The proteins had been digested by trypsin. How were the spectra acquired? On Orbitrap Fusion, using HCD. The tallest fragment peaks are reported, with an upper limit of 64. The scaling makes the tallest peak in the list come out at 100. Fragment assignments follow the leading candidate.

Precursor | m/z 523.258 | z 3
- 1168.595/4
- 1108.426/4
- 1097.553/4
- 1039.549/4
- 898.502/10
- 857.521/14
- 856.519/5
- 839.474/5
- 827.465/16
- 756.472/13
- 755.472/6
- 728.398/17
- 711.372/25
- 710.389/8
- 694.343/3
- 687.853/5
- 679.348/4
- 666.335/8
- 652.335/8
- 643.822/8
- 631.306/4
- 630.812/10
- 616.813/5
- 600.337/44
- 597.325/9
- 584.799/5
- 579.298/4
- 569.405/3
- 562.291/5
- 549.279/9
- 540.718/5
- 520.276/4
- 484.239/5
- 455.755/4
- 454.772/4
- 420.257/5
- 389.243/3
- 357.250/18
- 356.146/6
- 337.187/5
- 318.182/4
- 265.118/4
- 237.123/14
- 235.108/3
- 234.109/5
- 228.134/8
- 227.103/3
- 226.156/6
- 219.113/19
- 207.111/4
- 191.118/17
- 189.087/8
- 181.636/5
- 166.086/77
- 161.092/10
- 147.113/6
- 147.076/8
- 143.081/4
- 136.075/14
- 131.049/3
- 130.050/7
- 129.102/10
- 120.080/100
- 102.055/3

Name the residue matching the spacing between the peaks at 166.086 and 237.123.
A residue mass of 71.037, that of alanine (A), matches the observed gap of 71.037.

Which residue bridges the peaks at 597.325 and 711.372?
Gap: 114.047 | Match: asparagine (N) | Residue mass: 114.043

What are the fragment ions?
imm. E: 102.06
imm. F: 120.08
imm. Y: 136.08
internal AA: 143.08
y1+: 166.09
internal YA-CO: 207.11
y2-H2O+: 219.11
b2+: 226.16
internal PE: 227.10
internal IN: 228.13
b4-NH3++: 234.11
internal YA: 235.11
y2+: 237.12
b3-H2O+: 337.19
internal PEE: 356.15
b4+: 484.24
b9++: 549.28
b5+: 597.33
b10++: 630.81
b11++: 666.34
b6-NH3+: 694.34
b6+: 711.37
b7+: 839.47
b9+: 1097.55

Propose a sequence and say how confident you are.
KPEEINKEEYAAF
Conf.: 99%

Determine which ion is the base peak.
m/z 120.080, ion imm. F, the immonium ion of phenylalanine.

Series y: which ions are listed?
y1 and y2.